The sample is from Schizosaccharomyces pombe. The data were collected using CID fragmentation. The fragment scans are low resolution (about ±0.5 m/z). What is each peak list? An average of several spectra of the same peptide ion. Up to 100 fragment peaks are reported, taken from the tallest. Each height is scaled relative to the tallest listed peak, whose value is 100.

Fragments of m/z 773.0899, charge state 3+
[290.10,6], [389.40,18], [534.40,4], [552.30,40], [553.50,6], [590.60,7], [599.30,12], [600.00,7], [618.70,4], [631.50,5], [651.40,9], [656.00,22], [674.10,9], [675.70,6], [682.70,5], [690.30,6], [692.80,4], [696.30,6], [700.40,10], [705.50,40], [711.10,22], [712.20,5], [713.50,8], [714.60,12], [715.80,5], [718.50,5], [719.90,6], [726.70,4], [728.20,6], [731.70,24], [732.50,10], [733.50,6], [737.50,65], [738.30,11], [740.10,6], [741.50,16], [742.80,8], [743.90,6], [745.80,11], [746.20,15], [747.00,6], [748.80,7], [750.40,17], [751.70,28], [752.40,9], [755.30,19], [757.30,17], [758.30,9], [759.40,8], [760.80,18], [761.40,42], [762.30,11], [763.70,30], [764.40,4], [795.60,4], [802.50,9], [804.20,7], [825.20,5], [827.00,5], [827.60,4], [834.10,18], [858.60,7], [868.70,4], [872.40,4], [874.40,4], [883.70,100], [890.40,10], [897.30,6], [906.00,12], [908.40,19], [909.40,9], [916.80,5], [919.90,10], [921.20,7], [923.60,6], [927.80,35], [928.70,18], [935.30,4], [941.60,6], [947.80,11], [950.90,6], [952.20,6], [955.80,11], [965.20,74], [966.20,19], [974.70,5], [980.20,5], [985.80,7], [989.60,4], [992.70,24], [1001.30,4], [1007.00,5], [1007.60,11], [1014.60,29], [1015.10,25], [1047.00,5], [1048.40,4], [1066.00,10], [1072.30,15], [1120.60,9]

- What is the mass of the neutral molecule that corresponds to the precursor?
  It is 2316.248 Da, since (m/z − 1.00728) × 3 gives that value.

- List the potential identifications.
  #1 RPALYIPGETVLVEQVYVDR [near certain, 99%]

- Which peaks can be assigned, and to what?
  b16++: 883.70
b17++: 965.20
y4: 552.30
b13++: 705.50
b18++: 1014.60
b12++: 656.00
y7: 908.40
b15++: 834.10
y3: 389.40
b19++ or y19-H2O++: 1072.30
b6: 714.60
b11++: 599.30
y8: 1007.60
y7-H2O: 890.40
y14++: 802.50
y7 M+1: 909.40
y5: 651.40
y9: 1120.60
y2: 290.10